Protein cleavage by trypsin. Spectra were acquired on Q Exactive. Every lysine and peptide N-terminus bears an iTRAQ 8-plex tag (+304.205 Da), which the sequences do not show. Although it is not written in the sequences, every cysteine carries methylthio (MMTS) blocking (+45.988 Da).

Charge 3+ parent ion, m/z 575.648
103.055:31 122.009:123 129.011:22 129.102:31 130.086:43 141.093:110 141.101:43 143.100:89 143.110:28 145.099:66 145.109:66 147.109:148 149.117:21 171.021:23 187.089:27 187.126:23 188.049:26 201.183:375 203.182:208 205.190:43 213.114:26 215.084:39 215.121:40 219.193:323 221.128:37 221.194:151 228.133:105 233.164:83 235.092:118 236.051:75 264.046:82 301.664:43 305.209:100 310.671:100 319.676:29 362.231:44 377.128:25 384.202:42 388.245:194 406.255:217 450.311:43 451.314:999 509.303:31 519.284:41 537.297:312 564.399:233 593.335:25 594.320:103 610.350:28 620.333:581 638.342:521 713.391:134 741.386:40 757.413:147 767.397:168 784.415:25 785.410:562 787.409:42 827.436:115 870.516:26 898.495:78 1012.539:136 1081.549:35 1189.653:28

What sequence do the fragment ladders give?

The precursor, m/z 575.648 with charge state 3+, has neutral mass 1723.922 Da.

In the y series, reading runs from the C-terminus and begins at water plus a proton (19.018):
y1 451.314: +432.296 = K(+304.21)
y2 564.399: +113.085 = L/I
y3 713.391: +148.992 = C(+45.99)
y4 827.436: +114.045 = N
Mass difference, last y ion to MH+: 897.49 = residues not identified by this step

Stepping through the b ions from the N-terminus, beginning from a proton (1.007):
b1 406.255: +405.248 = T with the terminal +304.21
b2 537.297: +131.042 = M
b3 638.342: +101.045 = T
b4 785.410: +147.068 = F
b5 898.495: +113.085 = L/I
b6 1012.539: +114.044 = N
Going from the last b ion to the whole peptide (MH+ minus water): 694.38 = residues not identified by this step

The matching peptide is TMTFINCIK; 1723.928 Da is its calculated mass. Note that the steps do not separate L from I.

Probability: 99%
Ions assigned: 228.133 (internal IN), 236.051 (internal NC-CO), 264.046 (internal NC), 305.209 (whole tag), 377.128 (internal INC), 406.255 (b1), 451.314 (y1), 509.303 (a2), 519.284 (b2-H2O), 537.297 (b2), 564.399 (y2), 610.350 (a3), 620.333 (b3-H2O), 638.342 (b3), 713.391 (y3), 757.413 (a4), 767.397 (b4-H2O), 785.410 (b4), 827.436 (y4), 898.495 (b5), 1012.539 (b6)